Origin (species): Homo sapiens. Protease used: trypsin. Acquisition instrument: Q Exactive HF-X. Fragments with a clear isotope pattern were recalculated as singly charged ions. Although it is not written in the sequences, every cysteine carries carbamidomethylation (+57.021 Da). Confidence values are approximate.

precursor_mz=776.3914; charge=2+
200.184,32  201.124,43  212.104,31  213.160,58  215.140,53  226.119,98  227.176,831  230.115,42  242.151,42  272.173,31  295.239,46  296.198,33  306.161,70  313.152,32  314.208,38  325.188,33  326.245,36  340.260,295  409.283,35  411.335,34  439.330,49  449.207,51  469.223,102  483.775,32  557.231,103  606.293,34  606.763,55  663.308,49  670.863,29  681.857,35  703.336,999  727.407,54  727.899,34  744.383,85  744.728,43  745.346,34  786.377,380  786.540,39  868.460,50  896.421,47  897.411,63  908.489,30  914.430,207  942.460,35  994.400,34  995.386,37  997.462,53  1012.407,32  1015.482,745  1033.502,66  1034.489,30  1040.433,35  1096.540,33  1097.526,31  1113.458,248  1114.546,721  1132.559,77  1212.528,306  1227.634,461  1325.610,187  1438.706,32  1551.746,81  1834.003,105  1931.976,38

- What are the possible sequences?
  ILIVTQT(+79.97)PHYMR
Reliability: 99%

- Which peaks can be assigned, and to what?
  {"y2": 306.161, "y3": 469.223, "y5": 703.336, "y7": 1012.407, "y8": 1113.458, "y8^2+": 557.231, "y9": 1212.528, "y9^2+": 606.763, "y10": 1325.610, "y10^2+": 663.308, "y11": 1438.706, "b2": 227.176, "b3": 340.260, "b4": 439.330, "y6-H3PO4": 786.377, "y7-H3PO4": 914.430, "y7-H2O": 994.400, "y7-NH3": 995.386, "y8-H3PO4": 1015.482, "y9-H3PO4": 1114.546, "y10-H3PO4": 1227.634, "y11-H3PO4^2+": 670.863, "a4": 411.335, "precursor-H3PO4^2+": 727.407, "internal VT": 201.124, "internal TQ-H2O": 212.104, "internal IV": 213.160, "internal TQ": 230.115, "internal IVT-H2O": 296.198, "internal IVT": 314.208, "internal LIV": 326.245}

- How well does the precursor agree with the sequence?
  Referenced to the computed m/z of 776.3913, the error is +0.1 ppm.

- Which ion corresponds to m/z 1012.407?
  m/z 1012.407 is due to y7, that is, the last 7 residues (QTPHYMR), charge 1+.

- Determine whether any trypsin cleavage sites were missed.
  Missed sites: 0.